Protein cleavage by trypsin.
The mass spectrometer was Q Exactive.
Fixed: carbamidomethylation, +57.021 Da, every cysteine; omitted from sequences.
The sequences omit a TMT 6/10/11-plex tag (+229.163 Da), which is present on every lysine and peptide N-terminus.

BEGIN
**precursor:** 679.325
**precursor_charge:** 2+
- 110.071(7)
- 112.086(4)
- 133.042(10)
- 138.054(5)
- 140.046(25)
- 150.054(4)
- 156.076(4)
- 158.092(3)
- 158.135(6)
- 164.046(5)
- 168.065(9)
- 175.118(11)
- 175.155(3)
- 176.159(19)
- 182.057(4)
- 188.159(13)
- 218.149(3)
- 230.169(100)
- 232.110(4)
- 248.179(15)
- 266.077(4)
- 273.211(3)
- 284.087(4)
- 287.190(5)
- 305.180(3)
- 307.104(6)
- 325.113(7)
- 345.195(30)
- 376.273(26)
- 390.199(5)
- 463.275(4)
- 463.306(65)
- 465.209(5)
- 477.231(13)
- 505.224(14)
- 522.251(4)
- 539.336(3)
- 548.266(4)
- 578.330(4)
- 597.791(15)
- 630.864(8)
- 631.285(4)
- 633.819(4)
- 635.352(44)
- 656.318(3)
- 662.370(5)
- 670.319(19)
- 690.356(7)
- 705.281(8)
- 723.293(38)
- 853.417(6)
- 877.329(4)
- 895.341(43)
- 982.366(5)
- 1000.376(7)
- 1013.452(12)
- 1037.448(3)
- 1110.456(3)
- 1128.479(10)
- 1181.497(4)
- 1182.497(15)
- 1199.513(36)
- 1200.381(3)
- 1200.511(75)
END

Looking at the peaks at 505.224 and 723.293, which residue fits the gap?
The spacing of 218.069 matches tryptophan (W) with dioxidation, whose residue mass is 218.069.

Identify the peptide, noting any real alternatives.
DCW(+31.99)GDSK, highly likely, 90%

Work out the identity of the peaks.
133.042,immonium C(cam)
230.169,whole tag
345.195,b1
376.273,y1
463.306,y2
477.231,a2
505.224,b2
578.330,y3
635.352,y4
670.319,parent-H2O²⁺
705.281,b3-H2O
723.293,b3
853.417,y5
877.329,b5-H2O
895.341,b5
982.366,b6
1013.452,y6

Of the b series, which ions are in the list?
b1, b2, b3, b5 and b6.

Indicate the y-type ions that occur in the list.
y1, y2, y3, y4, y5 and y6.

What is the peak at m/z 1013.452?
m/z 1013.452, ion y6, the last 6 residues (CWGDSK), charge 1+.